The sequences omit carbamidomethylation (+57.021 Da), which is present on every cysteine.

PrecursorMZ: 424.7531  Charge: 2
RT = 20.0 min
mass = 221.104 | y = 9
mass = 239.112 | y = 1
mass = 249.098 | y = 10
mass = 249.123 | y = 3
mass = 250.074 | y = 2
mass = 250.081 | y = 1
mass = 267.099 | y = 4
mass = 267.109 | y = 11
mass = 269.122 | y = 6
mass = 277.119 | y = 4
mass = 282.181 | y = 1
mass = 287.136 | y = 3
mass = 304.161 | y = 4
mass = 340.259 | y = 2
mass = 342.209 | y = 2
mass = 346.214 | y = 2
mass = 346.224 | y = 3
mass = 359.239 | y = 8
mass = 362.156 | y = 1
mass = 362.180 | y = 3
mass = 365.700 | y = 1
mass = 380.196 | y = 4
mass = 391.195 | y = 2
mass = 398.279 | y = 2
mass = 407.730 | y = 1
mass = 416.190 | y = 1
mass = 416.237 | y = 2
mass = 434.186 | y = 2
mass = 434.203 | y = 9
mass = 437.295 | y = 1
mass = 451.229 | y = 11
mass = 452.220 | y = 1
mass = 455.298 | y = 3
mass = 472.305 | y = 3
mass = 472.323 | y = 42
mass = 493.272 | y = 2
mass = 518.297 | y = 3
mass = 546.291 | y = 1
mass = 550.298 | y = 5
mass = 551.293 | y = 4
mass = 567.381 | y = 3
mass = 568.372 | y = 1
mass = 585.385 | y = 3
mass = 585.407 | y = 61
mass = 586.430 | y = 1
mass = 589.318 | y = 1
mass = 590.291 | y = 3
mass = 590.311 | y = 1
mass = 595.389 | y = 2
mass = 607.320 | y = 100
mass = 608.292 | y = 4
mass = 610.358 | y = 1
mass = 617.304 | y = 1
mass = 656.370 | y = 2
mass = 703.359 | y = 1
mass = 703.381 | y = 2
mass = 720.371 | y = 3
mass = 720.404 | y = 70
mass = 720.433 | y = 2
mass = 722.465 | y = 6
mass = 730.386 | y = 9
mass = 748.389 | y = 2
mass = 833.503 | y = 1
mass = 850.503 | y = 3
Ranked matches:
  KIGVFER	very high, 99%
Formula: C39H65N11O10 | Monoisotopic mass: 847.4916 Da | Error: +0.1 ppm | Cleavages seen: 5 of 6 | Measured neutral mass: 847.492 Da | Residues the ladder does not order: E6-R7
What each peak is: [(249.123, "FE-CO internal"), (277.119, "FE internal"), (282.181, "b(3)-NH3"), (287.136, "y(2)-NH3"), (304.161, "y(2)"), (398.279, "b(4)"), (416.237, "precursor-NH3 2+"), (434.203, "y(3)-NH3"), (451.229, "y(3)"), (550.298, "y(4)"), (590.291, "y(5)-NH3"), (607.320, "y(5)"), (703.381, "y(6)-NH3"), (720.404, "y(6)")]

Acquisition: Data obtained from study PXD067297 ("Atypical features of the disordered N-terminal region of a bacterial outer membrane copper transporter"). Origin (species): Caulobacter vibrioides NA1000. Sample details: strain: NA1000; medium: PYE. Digestion protease: trypsin. Instrument used: timsTOF Pro.